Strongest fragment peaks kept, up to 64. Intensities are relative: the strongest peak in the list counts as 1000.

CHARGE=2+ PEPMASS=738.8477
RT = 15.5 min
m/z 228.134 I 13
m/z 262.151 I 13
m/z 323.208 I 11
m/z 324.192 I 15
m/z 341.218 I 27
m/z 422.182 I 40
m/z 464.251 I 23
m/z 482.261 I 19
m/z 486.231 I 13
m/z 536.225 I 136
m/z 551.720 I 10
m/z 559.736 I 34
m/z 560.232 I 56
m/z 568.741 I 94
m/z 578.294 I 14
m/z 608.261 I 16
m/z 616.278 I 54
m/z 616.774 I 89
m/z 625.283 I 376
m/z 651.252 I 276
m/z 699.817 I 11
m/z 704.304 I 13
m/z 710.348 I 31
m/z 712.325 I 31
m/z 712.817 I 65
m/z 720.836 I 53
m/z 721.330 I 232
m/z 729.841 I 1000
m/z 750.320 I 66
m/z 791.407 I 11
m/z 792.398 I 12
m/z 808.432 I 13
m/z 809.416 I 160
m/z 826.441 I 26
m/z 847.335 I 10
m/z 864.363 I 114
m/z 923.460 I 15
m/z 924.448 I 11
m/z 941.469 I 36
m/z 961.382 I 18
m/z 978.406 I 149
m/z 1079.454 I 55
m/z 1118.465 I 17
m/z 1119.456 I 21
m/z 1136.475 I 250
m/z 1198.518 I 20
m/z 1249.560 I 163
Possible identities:
1) QVIGTNNVDNC[Carbamidomethyl]SR [0.99]
Molecular formula: C57H97N21O23S
Calculated monoisotopic mass: 1475.6787 Da
Matched intensity: 87%
Organism: Staphylococcus aureus
Peak identities:
m/z 729.841: precursor-18^2+
m/z 625.283: y11^2+
m/z 651.252: y5
m/z 1136.475: y10
m/z 1249.560: y11
m/z 809.416: b8-17
m/z 978.406: y8
m/z 536.225: y4
m/z 864.363: y7
m/z 568.741: y10^2+
m/z 616.774: y11-17^2+
m/z 750.320: y6
m/z 560.232: y10-17^2+
m/z 1079.454: y9
m/z 616.278: y11-18^2+
m/z 422.182: y3
m/z 941.469: b9
m/z 559.736: y10-18^2+
m/z 710.348: b7-17
m/z 341.218: b3
m/z 826.441: b8
m/z 1119.456: y10-17
m/z 1198.518: b11-17
m/z 482.261: b5-17
m/z 961.382: y8-17
m/z 1118.465: y10-18
m/z 923.460: b9-18
m/z 324.192: b3-17
m/z 262.151: y2
m/z 808.432: b8-18
m/z 228.134: b2
m/z 323.208: b3-18
m/z 924.448: b9-17
m/z 847.335: y7-17

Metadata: The sample was taken from Staphylococcus aureus. Sample details: strain: USA300 JE2; material: cells; medium: tryptic soy agar with 100 mM MgCl2; time: 24 h growth; extract: streptavidin enrichment of probe-labelled proteins. Protein digestion was performed with trypsin. The fragmentation method was CID, and the measurements were made on LTQ Orbitrap.